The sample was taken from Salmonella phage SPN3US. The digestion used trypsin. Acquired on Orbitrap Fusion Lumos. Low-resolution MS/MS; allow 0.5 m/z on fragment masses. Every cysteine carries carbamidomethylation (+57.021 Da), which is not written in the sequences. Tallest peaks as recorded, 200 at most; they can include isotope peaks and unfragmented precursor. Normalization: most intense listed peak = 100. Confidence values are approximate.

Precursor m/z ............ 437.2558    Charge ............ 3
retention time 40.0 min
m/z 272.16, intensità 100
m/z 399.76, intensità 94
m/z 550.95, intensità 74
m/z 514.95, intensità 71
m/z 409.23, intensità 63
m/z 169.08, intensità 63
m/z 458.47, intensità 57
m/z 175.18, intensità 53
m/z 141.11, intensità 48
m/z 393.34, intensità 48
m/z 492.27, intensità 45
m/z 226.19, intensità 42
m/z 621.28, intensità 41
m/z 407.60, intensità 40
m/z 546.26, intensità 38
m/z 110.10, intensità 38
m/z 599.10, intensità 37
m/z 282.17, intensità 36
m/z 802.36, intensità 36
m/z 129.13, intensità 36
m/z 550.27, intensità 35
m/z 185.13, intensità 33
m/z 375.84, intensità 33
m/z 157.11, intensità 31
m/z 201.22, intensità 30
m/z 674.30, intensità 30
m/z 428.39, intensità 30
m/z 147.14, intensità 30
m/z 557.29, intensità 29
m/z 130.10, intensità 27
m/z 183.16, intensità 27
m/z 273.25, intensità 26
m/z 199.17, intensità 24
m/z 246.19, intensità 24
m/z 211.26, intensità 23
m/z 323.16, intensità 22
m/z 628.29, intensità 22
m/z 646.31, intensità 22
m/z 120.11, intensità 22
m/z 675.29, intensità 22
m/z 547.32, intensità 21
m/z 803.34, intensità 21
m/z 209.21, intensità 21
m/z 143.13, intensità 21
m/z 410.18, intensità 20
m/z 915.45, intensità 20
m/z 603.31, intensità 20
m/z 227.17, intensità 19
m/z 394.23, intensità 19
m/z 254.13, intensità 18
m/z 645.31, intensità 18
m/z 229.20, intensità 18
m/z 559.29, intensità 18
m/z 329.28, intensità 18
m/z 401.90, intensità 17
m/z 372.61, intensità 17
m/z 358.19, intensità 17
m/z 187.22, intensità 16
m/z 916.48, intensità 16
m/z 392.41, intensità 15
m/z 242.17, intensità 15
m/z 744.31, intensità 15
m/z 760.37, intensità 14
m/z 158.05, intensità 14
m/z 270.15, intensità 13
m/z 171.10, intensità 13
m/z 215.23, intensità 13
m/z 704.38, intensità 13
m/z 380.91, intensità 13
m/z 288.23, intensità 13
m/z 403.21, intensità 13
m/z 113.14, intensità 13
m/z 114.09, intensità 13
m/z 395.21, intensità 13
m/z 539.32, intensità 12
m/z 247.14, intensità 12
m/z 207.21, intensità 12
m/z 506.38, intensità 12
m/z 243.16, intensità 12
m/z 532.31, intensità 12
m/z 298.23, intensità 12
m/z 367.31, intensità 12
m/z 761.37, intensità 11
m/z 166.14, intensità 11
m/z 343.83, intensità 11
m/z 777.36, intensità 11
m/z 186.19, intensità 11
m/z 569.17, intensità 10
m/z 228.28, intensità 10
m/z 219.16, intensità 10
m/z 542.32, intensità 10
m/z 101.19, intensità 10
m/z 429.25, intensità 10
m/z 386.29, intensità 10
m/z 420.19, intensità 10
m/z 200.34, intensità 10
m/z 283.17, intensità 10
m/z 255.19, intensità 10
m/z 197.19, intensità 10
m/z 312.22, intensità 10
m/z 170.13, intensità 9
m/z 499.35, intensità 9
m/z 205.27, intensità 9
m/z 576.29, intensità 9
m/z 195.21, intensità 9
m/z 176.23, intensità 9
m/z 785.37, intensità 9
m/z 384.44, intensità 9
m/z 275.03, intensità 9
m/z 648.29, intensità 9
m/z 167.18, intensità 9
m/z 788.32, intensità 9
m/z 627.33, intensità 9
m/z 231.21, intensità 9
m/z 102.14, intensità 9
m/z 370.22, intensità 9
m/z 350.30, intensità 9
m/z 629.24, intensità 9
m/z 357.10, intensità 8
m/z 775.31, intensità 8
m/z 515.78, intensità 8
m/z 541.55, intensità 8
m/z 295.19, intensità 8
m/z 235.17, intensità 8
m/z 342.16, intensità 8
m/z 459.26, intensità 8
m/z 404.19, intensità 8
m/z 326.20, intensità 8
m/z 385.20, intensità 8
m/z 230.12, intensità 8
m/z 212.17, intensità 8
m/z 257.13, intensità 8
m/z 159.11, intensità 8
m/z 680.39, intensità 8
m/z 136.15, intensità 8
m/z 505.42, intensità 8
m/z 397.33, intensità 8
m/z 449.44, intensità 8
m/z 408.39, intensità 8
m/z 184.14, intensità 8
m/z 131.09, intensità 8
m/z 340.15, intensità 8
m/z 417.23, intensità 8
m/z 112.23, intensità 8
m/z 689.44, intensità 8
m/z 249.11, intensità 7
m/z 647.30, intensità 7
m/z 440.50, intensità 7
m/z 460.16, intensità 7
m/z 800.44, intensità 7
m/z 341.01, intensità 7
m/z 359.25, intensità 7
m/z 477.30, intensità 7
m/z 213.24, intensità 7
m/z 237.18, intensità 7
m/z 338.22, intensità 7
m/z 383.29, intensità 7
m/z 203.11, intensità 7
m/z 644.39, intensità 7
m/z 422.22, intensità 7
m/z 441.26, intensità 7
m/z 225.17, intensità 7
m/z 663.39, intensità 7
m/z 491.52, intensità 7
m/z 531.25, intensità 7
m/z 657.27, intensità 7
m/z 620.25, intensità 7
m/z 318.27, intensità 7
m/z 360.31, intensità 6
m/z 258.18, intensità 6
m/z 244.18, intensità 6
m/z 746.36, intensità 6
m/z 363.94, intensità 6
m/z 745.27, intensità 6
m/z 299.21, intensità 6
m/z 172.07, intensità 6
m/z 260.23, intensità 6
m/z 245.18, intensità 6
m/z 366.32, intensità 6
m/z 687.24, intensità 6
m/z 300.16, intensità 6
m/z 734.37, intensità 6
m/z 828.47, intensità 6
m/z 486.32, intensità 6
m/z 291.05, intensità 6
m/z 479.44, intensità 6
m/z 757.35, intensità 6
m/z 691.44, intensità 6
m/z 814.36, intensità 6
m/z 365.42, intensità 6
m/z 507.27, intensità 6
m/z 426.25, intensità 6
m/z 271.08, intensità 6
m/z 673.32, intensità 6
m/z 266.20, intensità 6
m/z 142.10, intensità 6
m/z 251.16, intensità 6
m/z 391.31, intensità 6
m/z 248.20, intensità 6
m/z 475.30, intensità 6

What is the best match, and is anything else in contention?
LPALLQQHHPR
Assignment confidence: 99%
Also possible: none

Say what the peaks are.
y1 175.18 | y2 272.16 | y3 409.23 | y4 546.26 | y5 674.30 | y6 802.36 | y6++ 401.90 | y7 915.45 | y7++ 458.47 | y8++ 514.95 | y9++ 550.27 | y10++ 599.10 | y10+++ 399.76 | b3 282.17 | y1-H2O 157.11 | a2 183.16 | a3 or y2-H2O 254.13 | Imm-H 110.10 | y3 isotope 410.18 | y6 isotope 803.34

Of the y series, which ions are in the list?
y1, y2, y3, y4, y5, y6, y7, y8, y9 and y10.

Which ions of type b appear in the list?
b3.

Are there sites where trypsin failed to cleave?
Missed cleavages: none.